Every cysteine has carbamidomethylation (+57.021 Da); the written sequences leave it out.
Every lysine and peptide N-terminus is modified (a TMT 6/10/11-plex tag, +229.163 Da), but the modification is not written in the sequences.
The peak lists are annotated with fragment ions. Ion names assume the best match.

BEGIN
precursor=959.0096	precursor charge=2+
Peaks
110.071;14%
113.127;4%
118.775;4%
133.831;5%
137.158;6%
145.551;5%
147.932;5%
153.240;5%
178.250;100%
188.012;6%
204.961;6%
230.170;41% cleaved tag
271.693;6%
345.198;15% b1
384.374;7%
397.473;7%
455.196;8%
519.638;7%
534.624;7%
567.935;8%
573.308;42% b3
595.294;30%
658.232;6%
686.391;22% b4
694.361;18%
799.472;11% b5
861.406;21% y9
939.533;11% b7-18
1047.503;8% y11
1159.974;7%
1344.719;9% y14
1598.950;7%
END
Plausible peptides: {"DLDLLASVPSPSSSGSR": 0.90}
Mods: only the fixed ones
Elemental formula: C78[13C]4H138N21[15N]O30
Theoretical neutral mass: 1916.0054 Da
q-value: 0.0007
Measured neutral mass: 1916.005 Da

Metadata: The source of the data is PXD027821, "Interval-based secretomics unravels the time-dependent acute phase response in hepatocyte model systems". This sample is of Homo sapiens origin. Proteins were digested with trypsin. Analysis was carried out on Q Exactive.